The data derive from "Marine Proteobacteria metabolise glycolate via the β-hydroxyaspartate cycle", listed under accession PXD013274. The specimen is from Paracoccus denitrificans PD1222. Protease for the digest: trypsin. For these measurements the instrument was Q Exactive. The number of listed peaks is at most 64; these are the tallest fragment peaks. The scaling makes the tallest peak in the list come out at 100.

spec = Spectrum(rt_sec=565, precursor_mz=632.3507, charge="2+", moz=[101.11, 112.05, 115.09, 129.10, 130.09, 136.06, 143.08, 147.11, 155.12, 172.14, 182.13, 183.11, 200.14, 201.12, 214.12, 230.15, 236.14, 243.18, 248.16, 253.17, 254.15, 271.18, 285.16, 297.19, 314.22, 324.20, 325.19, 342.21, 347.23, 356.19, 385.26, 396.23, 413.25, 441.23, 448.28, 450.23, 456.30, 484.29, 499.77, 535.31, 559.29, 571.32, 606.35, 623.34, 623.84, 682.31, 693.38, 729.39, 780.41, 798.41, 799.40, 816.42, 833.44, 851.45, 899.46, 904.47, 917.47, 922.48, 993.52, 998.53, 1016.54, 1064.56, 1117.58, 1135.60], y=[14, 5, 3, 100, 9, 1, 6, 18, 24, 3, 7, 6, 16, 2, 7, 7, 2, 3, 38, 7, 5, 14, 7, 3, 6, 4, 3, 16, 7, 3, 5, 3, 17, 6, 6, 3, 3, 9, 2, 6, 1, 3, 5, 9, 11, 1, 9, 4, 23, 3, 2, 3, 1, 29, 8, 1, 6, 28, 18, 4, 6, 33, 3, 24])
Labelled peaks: 147.11 [y1+ +K], 248.16 [y2+ +T], 347.23 [y3+ +V], 448.28 [y4+ +T], 535.31 [y5+ +S], 606.35 [y6+ +A], 693.38 [y7+ +S], 780.41 [y8+ +S], 851.45 [y9+ +A], 922.48 [y10+ +A], 993.52 [y11+ +A], 1064.56 [y12+ +A], 1135.60 [y13+ +A], 200.14 [b2+ +KA], 271.18 [b3+ +A], 342.21 [b4+ +A], 413.25 [b5+ +A], 484.29 [b6+ +A], 571.32 [b7+ +S], 729.39 [b9+ +SA], 816.42 [b10+ +S], 917.47 [b11+ +T], 1016.54 [b12+ +V], 1117.58 [b13+ +T], 559.29 [b13++], 129.10 [y1-H2O+], 130.09 [y1-NH3+], 230.15 [y2-H2O+], 833.44 [y9-H2O+], 904.47 [y10-H2O+], 182.13 [b2-H2O+], 183.11 [b2-NH3+], 253.17 [b3-H2O+], 254.15 [b3-NH3+], 324.20 [b4-H2O+], 325.19 [b4-NH3+], 396.23 [b5-NH3+], 356.19 [b9-H2O++], 798.41 [b10-H2O+], 799.40 [b10-NH3+], 899.46 [b11-H2O+], 450.23 [b11-H2O++], 998.53 [b12-H2O+], 499.77 [b12-H2O++], 101.11 [a1+], 172.14 [a2+], 243.18 [a3+], 314.22 [a4+], 385.26 [a5+], 456.30 [a6+], 623.34 [p-H2O++], 623.84 [p-NH3++], 115.09 [internal AA-CO], 143.08 [internal AA], 201.12 [internal TV], 214.12 [internal AAA], 285.16 [internal AAAA]
Putative peptide: KAAAAASSASTVTK, 0.99
Error: +3.0 ppm | Intensity explained: 93% | Measured neutral mass: 1262.687 Da | Residues whose order the peaks leave open: none